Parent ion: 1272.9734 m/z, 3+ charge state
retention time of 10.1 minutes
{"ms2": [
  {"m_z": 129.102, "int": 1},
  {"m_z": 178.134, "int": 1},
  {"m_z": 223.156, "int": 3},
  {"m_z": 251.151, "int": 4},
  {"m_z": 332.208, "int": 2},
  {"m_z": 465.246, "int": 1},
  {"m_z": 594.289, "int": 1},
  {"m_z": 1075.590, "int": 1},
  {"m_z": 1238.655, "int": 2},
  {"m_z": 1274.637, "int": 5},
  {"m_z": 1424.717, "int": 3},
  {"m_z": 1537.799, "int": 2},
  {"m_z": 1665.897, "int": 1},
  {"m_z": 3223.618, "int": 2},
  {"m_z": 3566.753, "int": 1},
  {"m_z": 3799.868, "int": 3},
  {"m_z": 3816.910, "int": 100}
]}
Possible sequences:
#1 HLVDEPQNLIKQNCDQFEKLGEYGFQNELIVR	90%
Error: +1.1 ppm; Cleavages seen: 8 of 31; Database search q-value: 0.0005; Order not shown by the fragments: H1-L2, V3-D4, P6-E18, G21-E22, G24-R32
Fragment assignments:
y9	1075.590
y10	1238.655
y12	1424.717
y13	1537.799
y14	1665.897
y27	3223.618
y30	3566.753
b2	251.151
b4	465.246
b5	594.289
b3-18	332.208
a2	223.156
precursor	3816.910

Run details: Enzyme used for proteolysis: trypsin. Spectra from Q Exactive.